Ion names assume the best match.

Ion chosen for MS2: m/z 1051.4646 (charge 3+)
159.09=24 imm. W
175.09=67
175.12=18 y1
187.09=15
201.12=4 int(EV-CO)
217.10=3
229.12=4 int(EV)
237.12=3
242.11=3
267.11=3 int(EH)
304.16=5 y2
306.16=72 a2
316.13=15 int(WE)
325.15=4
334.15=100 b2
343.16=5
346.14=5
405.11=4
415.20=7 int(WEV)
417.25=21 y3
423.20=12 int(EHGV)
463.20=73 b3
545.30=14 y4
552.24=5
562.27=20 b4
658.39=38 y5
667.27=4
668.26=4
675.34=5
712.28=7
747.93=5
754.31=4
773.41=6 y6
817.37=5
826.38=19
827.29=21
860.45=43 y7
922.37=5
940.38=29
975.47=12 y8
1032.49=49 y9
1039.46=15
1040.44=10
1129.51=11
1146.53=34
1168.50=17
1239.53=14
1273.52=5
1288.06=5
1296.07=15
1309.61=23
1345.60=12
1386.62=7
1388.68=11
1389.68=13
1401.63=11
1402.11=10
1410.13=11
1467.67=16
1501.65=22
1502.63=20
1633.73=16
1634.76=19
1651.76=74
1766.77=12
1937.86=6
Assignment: FWEVVC(triox)DEHGVDPTGTYHGDSDLQLER (30%); alternatively none of these (70%)

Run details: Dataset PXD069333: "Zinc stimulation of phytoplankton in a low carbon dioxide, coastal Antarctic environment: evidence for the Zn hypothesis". The proteins had been digested by trypsin. Analysis was carried out on Orbitrap Fusion.